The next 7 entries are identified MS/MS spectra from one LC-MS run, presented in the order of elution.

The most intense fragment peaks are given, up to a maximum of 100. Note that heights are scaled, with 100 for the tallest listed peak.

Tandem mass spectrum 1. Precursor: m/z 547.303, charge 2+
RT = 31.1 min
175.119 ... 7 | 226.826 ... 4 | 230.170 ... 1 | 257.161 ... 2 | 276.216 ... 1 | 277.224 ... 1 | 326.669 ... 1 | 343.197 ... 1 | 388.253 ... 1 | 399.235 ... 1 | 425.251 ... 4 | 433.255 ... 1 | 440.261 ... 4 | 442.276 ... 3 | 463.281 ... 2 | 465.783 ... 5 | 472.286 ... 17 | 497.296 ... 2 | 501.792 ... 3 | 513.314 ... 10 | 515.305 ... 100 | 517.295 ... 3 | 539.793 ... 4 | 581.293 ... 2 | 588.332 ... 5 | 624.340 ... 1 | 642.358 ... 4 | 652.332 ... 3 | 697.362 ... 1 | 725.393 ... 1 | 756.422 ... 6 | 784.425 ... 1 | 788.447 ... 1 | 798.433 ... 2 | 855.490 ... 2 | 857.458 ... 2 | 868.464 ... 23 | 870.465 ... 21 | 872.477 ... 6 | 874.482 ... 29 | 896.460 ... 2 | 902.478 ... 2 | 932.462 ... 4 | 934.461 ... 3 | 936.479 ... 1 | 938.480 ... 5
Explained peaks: 175.119 is y1; 442.276 is y4; 513.314 is y5; 257.161 is y5(2+); 642.358 is y6; 581.293 is b2; 652.332 is b3; 425.251 is y4-NH3; 517.295 is b2-CH4SO; 588.332 is b3-CH4SO; 756.422 is b5-CH4SO; 855.490 is b6-CH4SO; 624.340 is a3; 515.305 is p-CH4SO(2+)
Best hit: (tmtpro)-M(ox)EAPAVR (high)
Calculated mass: 1092.5922 Da

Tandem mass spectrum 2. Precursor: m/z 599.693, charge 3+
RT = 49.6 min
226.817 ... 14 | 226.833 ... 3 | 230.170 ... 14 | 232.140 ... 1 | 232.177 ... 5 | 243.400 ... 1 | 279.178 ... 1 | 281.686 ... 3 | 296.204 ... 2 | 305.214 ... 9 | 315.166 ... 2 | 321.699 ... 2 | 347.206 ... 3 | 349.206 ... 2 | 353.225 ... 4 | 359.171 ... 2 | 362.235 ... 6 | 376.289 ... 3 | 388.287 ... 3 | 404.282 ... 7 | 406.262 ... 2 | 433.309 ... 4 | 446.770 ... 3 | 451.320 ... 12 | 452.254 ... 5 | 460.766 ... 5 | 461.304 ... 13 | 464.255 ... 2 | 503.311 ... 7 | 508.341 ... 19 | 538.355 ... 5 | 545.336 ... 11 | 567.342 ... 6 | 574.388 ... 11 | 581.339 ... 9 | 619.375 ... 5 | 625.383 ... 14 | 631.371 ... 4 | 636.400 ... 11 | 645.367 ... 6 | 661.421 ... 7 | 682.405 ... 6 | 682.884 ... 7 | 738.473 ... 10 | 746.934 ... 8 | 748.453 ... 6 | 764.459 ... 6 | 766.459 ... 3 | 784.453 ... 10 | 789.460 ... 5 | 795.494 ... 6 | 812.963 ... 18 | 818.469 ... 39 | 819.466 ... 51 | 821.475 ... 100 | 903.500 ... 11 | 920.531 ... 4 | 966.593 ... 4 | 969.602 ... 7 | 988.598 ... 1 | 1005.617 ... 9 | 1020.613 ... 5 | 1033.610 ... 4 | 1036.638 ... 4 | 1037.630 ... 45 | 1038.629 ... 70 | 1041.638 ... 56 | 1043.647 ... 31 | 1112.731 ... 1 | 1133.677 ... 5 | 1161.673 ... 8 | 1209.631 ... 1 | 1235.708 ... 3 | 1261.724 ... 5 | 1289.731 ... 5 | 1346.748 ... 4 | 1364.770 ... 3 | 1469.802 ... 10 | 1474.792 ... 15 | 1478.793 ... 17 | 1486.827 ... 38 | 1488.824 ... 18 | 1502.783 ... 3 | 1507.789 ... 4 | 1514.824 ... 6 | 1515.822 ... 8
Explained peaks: 451.320 is y1; 508.341 is y2; 636.400 is y3; 764.459 is y4; 1235.708 is y8; 406.262 is b1; 281.686 is b2(2+); 920.531 is b5; 460.766 is b5(2+); 1033.610 is b6; 1161.673 is b7; 581.339 is b7(2+); 1289.731 is b8; 645.367 is b8(2+); 1346.748 is b9; 433.309 is y1-H2O; 619.375 is y3-NH3; 545.336 is b2-NH3; 321.699 is b3-NH3(2+); 789.460 is b4-NH3; 903.500 is b5-NH3; 452.254 is b5-NH3(2+); 1005.617 is a6; 1133.677 is a7; 305.214 is whole tag
Best hit: (tmtpro)-TRPFNIQQGK(tmtpro) (high)
Calculated mass: 1796.0554 Da

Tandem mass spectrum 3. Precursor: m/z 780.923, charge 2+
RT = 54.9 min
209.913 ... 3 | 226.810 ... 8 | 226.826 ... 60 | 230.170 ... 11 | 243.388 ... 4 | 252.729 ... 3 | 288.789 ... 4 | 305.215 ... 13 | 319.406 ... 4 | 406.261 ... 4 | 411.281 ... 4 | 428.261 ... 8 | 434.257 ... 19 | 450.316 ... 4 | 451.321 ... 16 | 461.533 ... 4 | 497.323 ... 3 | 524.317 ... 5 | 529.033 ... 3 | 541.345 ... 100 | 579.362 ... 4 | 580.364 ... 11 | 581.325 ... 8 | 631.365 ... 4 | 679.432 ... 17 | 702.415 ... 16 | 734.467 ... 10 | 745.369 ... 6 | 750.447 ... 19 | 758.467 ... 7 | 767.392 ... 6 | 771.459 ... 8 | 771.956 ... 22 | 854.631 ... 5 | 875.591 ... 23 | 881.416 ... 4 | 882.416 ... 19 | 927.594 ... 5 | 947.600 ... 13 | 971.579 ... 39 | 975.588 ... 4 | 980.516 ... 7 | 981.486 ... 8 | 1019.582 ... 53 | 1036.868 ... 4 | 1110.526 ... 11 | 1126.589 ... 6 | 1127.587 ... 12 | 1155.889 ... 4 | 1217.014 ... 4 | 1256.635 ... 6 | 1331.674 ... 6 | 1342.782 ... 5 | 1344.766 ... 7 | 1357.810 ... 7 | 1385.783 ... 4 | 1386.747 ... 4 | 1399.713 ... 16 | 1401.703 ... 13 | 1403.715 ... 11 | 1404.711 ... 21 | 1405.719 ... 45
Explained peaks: 451.321 is y1; 580.364 is y2; 679.432 is y3; 980.516 is y6; 1127.587 is y7; 434.257 is b1; 581.325 is b2; 767.392 is b4; 882.416 is b5; 981.486 is b6; 1110.526 is b7; 406.261 is a1; 305.215 is whole tag
Best hit: (tmtpro)-EFGEDVEK(tmtpro) (very high)
Calculated mass: 1559.8328 Da

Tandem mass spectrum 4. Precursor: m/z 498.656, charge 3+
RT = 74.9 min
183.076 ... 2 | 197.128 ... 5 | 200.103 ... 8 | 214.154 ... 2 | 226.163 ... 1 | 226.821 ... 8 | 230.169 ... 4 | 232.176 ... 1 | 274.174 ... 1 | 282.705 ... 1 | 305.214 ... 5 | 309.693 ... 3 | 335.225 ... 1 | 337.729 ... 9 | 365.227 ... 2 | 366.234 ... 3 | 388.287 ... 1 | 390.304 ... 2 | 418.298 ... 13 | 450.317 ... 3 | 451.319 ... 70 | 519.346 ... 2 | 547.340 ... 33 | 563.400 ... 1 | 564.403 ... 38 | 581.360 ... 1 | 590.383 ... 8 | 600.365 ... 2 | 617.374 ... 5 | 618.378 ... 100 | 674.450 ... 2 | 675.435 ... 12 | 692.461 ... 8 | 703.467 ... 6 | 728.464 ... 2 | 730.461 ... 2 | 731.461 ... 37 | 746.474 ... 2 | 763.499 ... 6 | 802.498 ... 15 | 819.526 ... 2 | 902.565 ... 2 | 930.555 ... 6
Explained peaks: 451.319 is y1; 226.163 is y1(2+); 564.403 is y2; 282.705 is y2(2+); 692.461 is y3; 763.499 is y4; 418.298 is b1; 547.340 is b2; 618.378 is b3; 731.461 is b4; 802.498 is b5; 930.555 is b6; 674.450 is y3-H2O; 675.435 is y3-NH3; 746.474 is y4-NH3; 600.365 is b3-H2O; 390.304 is a1; 519.346 is a2; 590.383 is a3; 703.467 is a4; 902.565 is a6; 200.103 is internal AQ; 305.214 is whole tag
Best hit: (tmtpro)-LEAIAQIK(tmtpro) (very high)
Calculated mass: 1492.9474 Da

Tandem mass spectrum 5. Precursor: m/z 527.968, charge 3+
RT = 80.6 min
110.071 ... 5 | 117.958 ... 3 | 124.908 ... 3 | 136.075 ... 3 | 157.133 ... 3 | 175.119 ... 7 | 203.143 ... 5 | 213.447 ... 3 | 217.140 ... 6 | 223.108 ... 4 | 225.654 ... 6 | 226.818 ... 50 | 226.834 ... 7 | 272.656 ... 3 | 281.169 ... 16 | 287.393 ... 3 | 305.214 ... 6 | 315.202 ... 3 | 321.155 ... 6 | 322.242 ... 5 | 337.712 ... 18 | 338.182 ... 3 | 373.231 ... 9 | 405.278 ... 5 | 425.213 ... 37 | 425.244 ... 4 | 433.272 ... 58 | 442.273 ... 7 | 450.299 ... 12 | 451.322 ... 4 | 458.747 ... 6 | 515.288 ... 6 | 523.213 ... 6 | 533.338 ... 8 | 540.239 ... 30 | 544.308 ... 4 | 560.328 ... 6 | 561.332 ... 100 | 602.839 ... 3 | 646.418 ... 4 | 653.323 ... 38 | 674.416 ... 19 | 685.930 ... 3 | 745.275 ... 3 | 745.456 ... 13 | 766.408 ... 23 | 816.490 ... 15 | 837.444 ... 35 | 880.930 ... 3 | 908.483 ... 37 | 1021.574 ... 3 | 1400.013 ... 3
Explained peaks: 175.119 is y1; 338.182 is y2; 425.213 is y3; 540.239 is y4; 653.323 is y5; 766.408 is y6; 837.444 is y7; 908.483 is y8; 1021.574 is y9; 433.272 is b1; 561.332 is b2; 674.416 is b3; 745.456 is b4; 816.490 is b5; 321.155 is y2-NH3; 523.213 is y4-NH3; 544.308 is b2-NH3; 405.278 is a1; 533.338 is a2; 646.418 is a3; 136.075 is immonium Y; 305.214 is whole tag
Best hit: (tmtpro)-QQLAALIDSYR (very high)
Calculated mass: 1580.8847 Da

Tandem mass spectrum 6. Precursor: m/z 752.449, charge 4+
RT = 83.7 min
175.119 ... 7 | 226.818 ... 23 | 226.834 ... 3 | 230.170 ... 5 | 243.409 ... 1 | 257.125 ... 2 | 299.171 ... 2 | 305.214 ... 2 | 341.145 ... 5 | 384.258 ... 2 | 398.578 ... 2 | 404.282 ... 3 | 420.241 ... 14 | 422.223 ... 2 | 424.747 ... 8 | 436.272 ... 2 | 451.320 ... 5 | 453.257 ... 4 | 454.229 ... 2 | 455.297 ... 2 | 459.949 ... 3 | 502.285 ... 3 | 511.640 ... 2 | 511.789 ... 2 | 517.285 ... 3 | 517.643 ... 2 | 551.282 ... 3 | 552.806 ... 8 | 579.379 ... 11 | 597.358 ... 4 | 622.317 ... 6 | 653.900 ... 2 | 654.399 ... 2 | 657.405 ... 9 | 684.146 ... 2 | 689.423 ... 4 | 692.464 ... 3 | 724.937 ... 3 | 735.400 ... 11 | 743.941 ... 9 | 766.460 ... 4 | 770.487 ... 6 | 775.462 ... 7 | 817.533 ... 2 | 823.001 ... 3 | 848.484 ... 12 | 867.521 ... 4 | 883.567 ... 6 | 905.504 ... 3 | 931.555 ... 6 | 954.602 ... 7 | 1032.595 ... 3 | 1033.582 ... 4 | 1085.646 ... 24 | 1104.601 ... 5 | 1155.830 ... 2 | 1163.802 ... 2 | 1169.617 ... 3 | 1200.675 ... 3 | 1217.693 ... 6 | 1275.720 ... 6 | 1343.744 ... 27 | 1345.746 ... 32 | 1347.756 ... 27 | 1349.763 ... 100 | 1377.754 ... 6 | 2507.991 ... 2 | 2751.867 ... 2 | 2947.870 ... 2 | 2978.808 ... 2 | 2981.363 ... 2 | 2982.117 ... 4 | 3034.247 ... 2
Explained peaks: 451.320 is y1; 579.379 is y3; 692.464 is y4; 1032.595 is y7; 597.358 is b6(2+); 653.900 is b7(2+); 689.423 is b8(2+); 724.937 is b9(2+); 775.462 is b10(2+); 867.521 is b12(2+); 931.555 is b13(2+); 766.460 is b10-H2O(2+); 823.001 is b11-H2O(2+); 305.214 is whole tag; 654.399 is b7(2+) iso1
Best hit: (tmtpro)-AVNDGK(tmtpro)LAATIAQLPDQIGAK(tmtpro) (high)
Calculated mass: 3005.7695 Da

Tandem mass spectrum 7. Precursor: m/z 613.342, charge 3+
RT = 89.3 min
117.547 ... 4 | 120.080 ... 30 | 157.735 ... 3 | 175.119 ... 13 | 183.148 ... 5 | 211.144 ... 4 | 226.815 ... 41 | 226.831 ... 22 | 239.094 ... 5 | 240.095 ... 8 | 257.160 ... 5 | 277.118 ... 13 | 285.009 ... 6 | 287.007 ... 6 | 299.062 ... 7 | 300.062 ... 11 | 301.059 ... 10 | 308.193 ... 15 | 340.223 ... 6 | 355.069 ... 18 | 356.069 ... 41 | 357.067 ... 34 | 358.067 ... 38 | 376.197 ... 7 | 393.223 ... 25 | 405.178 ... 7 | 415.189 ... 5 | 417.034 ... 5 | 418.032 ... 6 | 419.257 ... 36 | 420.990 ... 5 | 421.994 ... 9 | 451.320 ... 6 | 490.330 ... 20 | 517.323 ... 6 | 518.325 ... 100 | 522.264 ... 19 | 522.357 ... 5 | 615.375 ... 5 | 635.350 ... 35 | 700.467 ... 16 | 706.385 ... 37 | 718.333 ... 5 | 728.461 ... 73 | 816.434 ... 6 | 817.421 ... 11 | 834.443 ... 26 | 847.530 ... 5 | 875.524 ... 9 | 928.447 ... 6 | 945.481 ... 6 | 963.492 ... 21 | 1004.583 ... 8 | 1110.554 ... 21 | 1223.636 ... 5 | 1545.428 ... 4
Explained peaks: 175.119 is y1; 393.223 is y3; 522.264 is y4; 635.350 is y5; 706.385 is y6; 834.443 is y7; 963.492 is y8; 1110.554 is y9; 1223.636 is y10; 419.257 is b1; 518.325 is b2; 615.375 is b3; 728.461 is b4; 875.524 is b5; 376.197 is y3-NH3; 816.434 is y7-H2O; 817.421 is y7-NH3; 945.481 is y8-H2O; 490.330 is a2; 700.467 is a4; 847.530 is a5; 183.148 is internal PL-CO; 211.144 is internal PL; 277.118 is internal FE; 405.178 is internal FEQ; 120.080 is immonium F
Best hit: (tmtpro)-NVPLFEQALEFAR (very high)
Calculated mass: 1837.0059 Da

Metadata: Enzyme: trypsin. What were the spectra measured on? Orbitrap Fusion Lumos.